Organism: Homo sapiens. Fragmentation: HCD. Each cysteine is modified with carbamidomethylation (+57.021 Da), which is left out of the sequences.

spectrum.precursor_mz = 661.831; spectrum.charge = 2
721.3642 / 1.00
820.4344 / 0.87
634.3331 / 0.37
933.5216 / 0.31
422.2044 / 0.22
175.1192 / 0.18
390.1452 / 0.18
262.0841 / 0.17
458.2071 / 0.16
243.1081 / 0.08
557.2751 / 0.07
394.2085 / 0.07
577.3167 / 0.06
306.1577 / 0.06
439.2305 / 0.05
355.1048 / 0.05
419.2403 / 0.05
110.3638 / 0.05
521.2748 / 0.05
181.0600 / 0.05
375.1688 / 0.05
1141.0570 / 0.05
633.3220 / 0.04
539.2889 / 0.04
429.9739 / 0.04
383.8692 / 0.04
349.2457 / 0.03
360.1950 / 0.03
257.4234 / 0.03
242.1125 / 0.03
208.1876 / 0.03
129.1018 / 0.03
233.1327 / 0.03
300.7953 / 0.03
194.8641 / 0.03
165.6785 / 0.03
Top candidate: GANM[Oxidation]IVSGSAIMR
Probability: 99%
Chemical formula: C53H95N17O18S2
Calculated monoisotopic mass: 1321.6482 Da
Share of listed intensity explained: 75%
Source protein: Ribulose-phosphate 3-epimerase (RPE, Q96AT9)
Species: Homo sapiens
Order not shown by the fragments: A2-N3, S9-A10
Fragment matches: [(175.12, "y_1"), (243.11, "b_3"), (262.08, "internal NM[Oxidation]"), (306.16, "y_2"), (360.20, "internal M[Oxidation]IV"), (375.17, "internal NM[Oxidation]I"), (390.15, "b_4"), (419.24, "y_3"), (439.23, "b_5-CH4SO"), (577.32, "y_5"), (633.32, "y_12^2"), (634.33, "y_6"), (721.36, "y_7"), (820.43, "y_8"), (933.52, "y_9")]